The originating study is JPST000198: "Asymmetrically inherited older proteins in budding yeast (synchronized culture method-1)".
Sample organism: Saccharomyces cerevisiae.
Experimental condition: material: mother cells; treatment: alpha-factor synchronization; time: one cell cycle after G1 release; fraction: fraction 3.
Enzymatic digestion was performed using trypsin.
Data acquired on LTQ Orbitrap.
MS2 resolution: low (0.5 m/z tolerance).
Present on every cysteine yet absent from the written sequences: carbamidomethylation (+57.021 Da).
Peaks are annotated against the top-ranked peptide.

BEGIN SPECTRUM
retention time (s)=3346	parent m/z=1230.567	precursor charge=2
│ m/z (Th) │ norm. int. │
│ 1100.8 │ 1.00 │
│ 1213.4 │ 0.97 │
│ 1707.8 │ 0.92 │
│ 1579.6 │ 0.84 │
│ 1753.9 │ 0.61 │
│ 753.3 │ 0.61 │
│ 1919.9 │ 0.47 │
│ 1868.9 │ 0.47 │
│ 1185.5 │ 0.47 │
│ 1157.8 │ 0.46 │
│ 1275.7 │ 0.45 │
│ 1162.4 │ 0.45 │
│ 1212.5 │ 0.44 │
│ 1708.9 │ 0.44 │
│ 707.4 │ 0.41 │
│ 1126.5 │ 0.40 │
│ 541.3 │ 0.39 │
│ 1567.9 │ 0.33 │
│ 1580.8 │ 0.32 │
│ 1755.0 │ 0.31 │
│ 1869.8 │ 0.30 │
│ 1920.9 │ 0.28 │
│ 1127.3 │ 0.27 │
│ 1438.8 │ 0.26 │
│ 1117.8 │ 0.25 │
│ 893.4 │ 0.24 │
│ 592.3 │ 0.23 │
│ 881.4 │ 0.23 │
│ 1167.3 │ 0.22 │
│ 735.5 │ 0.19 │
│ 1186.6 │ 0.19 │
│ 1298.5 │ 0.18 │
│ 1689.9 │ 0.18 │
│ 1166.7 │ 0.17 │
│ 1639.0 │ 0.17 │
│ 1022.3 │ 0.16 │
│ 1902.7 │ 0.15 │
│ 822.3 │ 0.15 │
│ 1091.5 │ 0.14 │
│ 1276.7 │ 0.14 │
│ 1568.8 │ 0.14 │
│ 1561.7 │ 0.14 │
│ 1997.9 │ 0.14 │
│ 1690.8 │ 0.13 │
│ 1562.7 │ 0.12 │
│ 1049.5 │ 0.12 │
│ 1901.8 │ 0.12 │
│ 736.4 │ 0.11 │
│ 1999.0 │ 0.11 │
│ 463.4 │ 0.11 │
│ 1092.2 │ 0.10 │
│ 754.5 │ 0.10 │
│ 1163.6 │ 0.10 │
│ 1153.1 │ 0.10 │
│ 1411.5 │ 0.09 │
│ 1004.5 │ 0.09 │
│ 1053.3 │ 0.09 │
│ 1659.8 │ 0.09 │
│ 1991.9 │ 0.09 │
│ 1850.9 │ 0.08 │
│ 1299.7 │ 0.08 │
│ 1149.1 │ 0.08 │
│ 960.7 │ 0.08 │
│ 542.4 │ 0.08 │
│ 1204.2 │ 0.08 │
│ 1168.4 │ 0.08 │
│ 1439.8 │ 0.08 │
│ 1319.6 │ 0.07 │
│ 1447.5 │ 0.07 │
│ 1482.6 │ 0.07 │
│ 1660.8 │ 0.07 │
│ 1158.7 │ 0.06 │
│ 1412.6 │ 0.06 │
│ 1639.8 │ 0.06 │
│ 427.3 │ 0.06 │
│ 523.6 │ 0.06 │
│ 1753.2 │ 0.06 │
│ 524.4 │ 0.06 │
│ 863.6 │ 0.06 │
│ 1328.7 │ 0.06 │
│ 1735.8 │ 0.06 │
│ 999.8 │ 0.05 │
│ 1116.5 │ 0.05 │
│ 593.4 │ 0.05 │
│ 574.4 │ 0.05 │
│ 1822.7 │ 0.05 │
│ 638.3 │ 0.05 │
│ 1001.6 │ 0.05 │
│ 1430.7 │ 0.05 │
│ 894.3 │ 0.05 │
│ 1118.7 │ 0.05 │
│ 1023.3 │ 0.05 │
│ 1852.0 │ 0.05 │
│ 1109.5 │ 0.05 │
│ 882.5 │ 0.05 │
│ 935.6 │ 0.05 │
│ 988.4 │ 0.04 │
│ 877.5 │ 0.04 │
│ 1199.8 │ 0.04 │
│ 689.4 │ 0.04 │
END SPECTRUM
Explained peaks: 463.4 (y4+), 592.3 (y5+), 707.4 (y6+), 822.3 (y7+), 893.4 (y8+), 1022.3 (y9+), 1185.5 (y10+), 1298.5 (y11+), 1411.5 (y12+), 1482.6 (y13+), 1579.6 (y14+), 1707.8 (y15+), 1822.7 (y16+), 1919.9 (y17+), 1053.3 (y19++), 1126.5 (y20++), 427.3 (b4+), 541.3 (b5+), 638.3 (b6+), 753.3 (b7+), 881.4 (b8+), 1049.5 (b10+), 1275.7 (b12+), 1438.8 (b13+), 1567.9 (b14+), 1639.0 (b15+), 1753.9 (b16+), 877.5 (b16++), 1868.9 (b17+), 1997.9 (b18+), 1100.8 (b20++), 1157.8 (b21++), 574.4 (y5-H2O+), 689.4 (y6-H2O+), 1004.5 (y9-H2O+), 1561.7 (y14-H2O+), 1689.9 (y15-H2O+), 1901.8 (y17-H2O+), 735.5 (b7-H2O+), 1735.8 (b16-H2O+), 1850.9 (b17-H2O+), 960.7 (y17++ or b9-H2O+), 1162.4 (b11+ or y21++), 542.4 (b5+ 13C), 593.4 (y5+ 13C), 754.5 (b7+ 13C), 882.5 (b8+ 13C), 894.3 (y8+ 13C), 1023.3 (y9+ 13C), 1186.6 (y10+ 13C), 1276.7 (b12+ 13C), 1299.7 (y11+ 13C), 1412.6 (y12+ 13C), 1439.8 (b13+ 13C), 1562.7 (y14-H2O+ 13C), 1568.8 (b14+ 13C), 1580.8 (y14+ 13C), 1639.8 (b15+ 13C), 1690.8 (y15-H2O+ 13C), 1708.9 (y15+ 13C), 1755.0 (b16+ 13C), 1852.0 (b17-H2O+ 13C), 1869.8 (b17+ 13C), 1920.9 (y17+ 13C), 1999.0 (b18+ 13C)
Top hit: HAFANPDKPALIYEADDESDNK (very strong)
Mods: none
Bonds covered: 19 of 21
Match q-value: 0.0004
Organism: Saccharomyces cerevisiae
Measured neutral mass: 2459.119 Da
Residues the ladder does not order: H1-A2, S19-D20